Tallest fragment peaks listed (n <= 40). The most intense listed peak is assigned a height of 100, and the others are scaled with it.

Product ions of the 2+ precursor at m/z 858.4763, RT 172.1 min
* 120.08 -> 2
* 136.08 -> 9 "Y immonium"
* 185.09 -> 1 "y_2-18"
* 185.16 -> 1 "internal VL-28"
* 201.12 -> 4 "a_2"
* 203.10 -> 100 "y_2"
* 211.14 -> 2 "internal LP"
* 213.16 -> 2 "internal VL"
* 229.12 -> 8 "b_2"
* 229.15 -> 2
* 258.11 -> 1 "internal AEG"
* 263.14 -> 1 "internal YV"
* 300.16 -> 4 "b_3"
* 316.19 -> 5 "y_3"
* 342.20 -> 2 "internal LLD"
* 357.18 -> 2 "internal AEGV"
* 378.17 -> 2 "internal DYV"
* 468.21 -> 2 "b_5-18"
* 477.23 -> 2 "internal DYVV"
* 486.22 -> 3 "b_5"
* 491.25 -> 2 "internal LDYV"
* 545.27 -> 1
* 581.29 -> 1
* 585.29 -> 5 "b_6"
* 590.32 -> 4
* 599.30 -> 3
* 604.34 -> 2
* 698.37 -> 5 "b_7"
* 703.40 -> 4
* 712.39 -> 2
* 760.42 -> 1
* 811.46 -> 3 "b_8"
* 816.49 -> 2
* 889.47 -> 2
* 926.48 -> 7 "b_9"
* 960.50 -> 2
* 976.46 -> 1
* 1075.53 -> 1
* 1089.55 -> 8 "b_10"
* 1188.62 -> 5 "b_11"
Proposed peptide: VEAEGVLLDYVVLLPS (secure)
Precursor error: -0.7 ppm
Intensity explained: 86%
Cleavages seen: 11 of 15
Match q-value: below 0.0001
Protein match: Laminin subunit alpha-5 (LAMA5, O15230)
Position in protein: 1000-1015
Organism: Homo sapiens
Order taken from the database: V1-E2, E4-G5, V12-L13, P15-S16

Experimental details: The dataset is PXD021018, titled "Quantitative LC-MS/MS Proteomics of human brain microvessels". Source organism: Homo sapiens. Sample details: material: brain microvessels; extract: tryptic peptides (FASP). The proteins underwent trypsin digestion. Instrument: Q Exactive HF; fragmentation: HCD.